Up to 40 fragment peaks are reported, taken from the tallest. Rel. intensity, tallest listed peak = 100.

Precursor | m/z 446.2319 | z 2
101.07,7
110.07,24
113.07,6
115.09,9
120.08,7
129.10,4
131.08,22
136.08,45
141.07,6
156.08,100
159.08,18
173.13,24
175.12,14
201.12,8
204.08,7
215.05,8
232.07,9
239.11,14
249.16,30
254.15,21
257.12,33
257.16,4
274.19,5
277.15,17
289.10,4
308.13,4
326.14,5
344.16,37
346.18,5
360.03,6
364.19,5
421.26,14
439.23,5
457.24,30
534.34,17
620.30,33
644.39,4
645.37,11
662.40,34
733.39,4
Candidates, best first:
- ASLYLSTH	99%
Mass error: -0.6 ppm
Cleavages seen: 6 of 7
Organism: Homo sapiens
Stretches of unproven order: A1-S2
Marked peaks: 156.08 -> y1 | 136.08 -> Y immonium | 344.16 -> y3 | 620.30 -> y5 | 257.12 -> y2 | 249.16 -> int LY-CO | 457.24 -> y4 | 173.13 -> int SL-CO | 110.07 -> H immonium | 131.08 -> a2 | 254.15 -> b3-H2O | 159.08 -> b2 | 277.15 -> int LY | 239.11 -> y2-H2O | 201.12 -> int SL | 141.07 -> b2-H2O | 439.23 -> y4-H2O | 326.14 -> y3-H2O | 364.19 -> int SLY | 346.18 -> int SLY-H2O | 733.39 -> y6

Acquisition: The sample derives from Homo sapiens. Sample conditions: material: liver tissue; method: LC-MS/MS, Q Exactive HF. How were the ions fragmented? By HCD.